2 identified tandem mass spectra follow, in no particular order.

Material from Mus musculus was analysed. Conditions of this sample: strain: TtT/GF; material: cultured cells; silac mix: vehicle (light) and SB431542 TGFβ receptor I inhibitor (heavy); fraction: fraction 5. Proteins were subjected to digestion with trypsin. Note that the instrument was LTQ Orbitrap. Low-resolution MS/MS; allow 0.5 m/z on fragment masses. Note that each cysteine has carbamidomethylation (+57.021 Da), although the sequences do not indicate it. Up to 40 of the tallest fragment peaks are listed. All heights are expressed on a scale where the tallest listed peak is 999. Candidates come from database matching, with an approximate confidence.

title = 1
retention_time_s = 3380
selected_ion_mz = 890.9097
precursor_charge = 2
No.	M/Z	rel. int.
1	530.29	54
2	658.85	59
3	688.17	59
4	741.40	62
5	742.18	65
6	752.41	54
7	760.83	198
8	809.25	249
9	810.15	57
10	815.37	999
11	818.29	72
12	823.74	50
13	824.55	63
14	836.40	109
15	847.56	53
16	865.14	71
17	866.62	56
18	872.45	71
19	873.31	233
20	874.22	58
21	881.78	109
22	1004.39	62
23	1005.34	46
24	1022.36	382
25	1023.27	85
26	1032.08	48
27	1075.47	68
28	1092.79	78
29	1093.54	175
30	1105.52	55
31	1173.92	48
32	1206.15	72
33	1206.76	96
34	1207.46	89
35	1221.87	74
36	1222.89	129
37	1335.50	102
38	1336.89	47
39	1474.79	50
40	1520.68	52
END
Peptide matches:
  RSSSEESENAEKWNK (high)
Peaks accounted for:
530.29 → b5-NH3
872.45 → y7-NH3
881.78 → precursor-H2O 2+
1105.52 → y9
1206.76 → b11

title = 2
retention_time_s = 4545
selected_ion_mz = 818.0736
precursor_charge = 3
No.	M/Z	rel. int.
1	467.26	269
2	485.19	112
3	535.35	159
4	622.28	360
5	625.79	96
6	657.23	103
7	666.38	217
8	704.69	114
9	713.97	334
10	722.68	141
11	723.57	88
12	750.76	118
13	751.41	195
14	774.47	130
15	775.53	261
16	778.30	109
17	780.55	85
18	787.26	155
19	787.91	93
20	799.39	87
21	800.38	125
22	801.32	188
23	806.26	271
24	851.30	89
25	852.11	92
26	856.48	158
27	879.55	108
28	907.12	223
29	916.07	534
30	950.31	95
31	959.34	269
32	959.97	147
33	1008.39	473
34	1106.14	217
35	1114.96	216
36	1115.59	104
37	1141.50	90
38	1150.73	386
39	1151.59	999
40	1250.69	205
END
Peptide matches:
  DHSYLVHVGLSHEVQENFSVR (high)
Peaks accounted for:
485.19 → b4-H2O
622.28 → y5
666.38 → y11 2+
713.97 → y12-H2O 2+
722.68 → y12 2+
751.41 → y6 or y13 2+
778.30 → b14-H2O 2+
787.26 → b14 2+
801.32 → y14 2+
851.30 → b15 2+
879.55 → y7
907.12 → b16-H2O 2+
916.07 → b16 2+
1008.39 → b9